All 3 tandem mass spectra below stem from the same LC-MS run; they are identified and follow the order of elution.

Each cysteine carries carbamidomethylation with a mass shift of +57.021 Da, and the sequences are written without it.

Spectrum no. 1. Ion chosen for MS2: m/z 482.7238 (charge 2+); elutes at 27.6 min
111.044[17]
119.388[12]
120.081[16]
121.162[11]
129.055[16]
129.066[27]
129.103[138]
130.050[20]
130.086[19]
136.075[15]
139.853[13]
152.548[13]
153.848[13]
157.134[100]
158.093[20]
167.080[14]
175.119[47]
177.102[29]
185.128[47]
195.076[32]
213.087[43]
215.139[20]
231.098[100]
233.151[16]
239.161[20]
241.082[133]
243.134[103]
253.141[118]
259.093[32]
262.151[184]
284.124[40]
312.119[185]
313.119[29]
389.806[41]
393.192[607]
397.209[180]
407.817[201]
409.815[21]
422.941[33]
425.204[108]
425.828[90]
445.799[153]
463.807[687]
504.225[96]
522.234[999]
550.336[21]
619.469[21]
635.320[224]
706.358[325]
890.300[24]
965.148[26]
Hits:
  Q(+0.98)EALEMSR (almost certain)
Annotated peaks: 175.119 (y_1), 262.151 (y_2), 393.192 (y_3), 522.234 (y_4), 635.320 (y_5), 706.358 (y_6), 259.093 (b_2), 158.093 (y_1-NH3), 504.225 (y_4-H2O), 241.082 (b_2-H2O), 312.119 (b_3-H2O), 425.204 (b_4-H2O), 231.098 (a_2), 157.134 (int(AL-CO)), 185.128 (int(AL)), 215.139 (int(LE-CO)), 243.134 (int(LE))

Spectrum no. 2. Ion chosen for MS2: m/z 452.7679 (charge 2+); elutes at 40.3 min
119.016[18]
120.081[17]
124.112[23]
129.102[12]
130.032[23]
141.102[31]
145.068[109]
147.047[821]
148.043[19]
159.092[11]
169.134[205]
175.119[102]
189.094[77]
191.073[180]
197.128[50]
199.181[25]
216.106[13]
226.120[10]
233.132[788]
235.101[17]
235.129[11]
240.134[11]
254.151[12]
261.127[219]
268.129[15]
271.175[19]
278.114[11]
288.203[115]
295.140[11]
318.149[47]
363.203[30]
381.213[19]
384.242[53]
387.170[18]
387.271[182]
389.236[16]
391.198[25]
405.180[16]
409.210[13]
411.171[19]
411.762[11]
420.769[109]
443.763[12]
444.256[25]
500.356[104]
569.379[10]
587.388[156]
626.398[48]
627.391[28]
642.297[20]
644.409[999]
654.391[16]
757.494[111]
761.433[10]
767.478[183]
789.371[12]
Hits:
  M(+15.99)LGSLVLR (almost certain)
Annotated peaks: 175.119 (y_1), 288.203 (y_2), 387.271 (y_3), 500.356 (y_4), 587.388 (y_5), 644.409 (y_6), 757.494 (y_7), 261.127 (b_2), 318.149 (b_3), 405.180 (b_4), 271.175 (y_2-NH3), 569.379 (y_5-H2O), 626.398 (y_6-H2O), 197.128 (b_2-CH4SO), 254.151 (b_3-CH4SO), 387.170 (b_4-H2O), 233.132 (a_2), 420.769 (parent-CH4SO²⁺), 443.763 (parent-H2O²⁺), 444.256 (parent-NH3²⁺)

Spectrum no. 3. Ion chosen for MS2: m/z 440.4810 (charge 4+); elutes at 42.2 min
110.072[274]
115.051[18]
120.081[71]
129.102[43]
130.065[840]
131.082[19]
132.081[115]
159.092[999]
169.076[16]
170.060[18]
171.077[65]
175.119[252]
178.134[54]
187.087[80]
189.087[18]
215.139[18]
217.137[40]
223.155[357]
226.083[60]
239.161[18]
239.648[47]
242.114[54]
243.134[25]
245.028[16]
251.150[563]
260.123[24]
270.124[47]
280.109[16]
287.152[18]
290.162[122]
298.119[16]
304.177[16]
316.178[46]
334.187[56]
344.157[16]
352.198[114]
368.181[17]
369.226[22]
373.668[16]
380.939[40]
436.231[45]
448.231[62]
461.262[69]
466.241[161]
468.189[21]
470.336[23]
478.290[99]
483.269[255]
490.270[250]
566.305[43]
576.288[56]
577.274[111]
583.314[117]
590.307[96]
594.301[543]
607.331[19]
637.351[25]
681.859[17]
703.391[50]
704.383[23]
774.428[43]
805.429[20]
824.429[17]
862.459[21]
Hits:
  HITNQWTSALEFRR (almost certain)
Annotated peaks: 175.119 (y_1), 478.290 (y_3), 239.648 (y_3²⁺), 607.331 (y_4), 490.270 (y_8²⁺), 583.314 (y_9²⁺), 251.150 (b_2), 352.198 (b_3), 466.241 (b_4), 594.301 (b_5), 461.262 (y_3-NH3), 590.307 (y_4-NH3), 703.391 (y_5-NH3), 774.428 (y_6-NH3), 334.187 (b_3-H2O), 448.231 (b_4-H2O), 576.288 (b_5-H2O), 577.274 (b_5-NH3), 223.155 (a_2), 566.305 (a_5), 171.077 (int(TS-H2O)), 189.087 (int(TS)), 215.139 (int(IT)), 242.114 (int(TSA-H2O)), 243.134 (int(LE)), 260.123 (int(TSA)), 304.177 (int(FR)), 344.157 (int(TNQ)), 110.072 (imm H), 120.081 (imm F), 159.092 (imm W)

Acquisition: The sample comes from Homo sapiens. The digest was prepared with trypsin. The peptide ions were fragmented by HCD.